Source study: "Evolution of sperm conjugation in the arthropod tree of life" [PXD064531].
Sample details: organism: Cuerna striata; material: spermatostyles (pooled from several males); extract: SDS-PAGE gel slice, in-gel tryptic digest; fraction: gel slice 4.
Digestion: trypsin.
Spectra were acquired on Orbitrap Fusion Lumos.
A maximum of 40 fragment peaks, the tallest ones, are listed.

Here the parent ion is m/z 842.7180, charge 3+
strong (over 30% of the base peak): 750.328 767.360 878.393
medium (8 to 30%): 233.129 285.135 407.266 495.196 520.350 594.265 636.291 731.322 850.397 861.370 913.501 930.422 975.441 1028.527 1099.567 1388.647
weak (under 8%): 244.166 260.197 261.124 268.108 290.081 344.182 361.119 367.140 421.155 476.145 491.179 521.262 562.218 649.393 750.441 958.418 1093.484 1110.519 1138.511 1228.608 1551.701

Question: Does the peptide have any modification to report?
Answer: Yes. To be listed: carbamidomethylation on C10.

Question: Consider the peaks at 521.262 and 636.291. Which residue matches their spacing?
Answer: The distance between the peaks is 115.029, which fits the residue mass of aspartate (D), 115.027.

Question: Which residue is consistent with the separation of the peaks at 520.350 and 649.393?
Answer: gap=129.043; residue=glutamate (E); residue mass=129.043

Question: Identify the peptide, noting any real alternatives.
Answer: FHVHDNQPYC(+57.02)EADYTELFLK
Estimated probability: 99%

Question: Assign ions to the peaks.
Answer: int PY-CO (233.129); y(2) (260.197); int PY (261.124); b(2) (285.135); int C(+57.02)E (290.081); int TEL (344.182); int C(+57.02)EA (361.119); y(3) (407.266); int PYC(+57.02) (421.155); int C(+57.02)EAD (476.145); int HDNQ (495.196); y(4) (520.350); b(4) (521.262); b(5) (636.291); y(5) (649.393); b(6) (750.328); y(6) (750.441); y(12)-H2O^2 (767.360); a(7) (850.397); b(7)-NH3 (861.370); b(7) (878.393); y(7) (913.501); b(8)-NH3 (958.418); b(8) (975.441); y(8) (1028.527); y(9) (1099.567); a(9) (1110.519); b(9) (1138.511); y(10) (1228.608); y(11) (1388.647); y(12) (1551.701)

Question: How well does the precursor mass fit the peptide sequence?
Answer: From the calculated m/z, 842.7180, an error of 0.0 ppm follows.

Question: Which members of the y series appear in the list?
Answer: y2, y3, y4, y5, y6, y7, y8, y9, y10, y11 and y12.

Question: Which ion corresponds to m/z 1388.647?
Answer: Identity of m/z 1388.647: y(11) - the last 11 residues (CEADYTELFLK), charge 1+.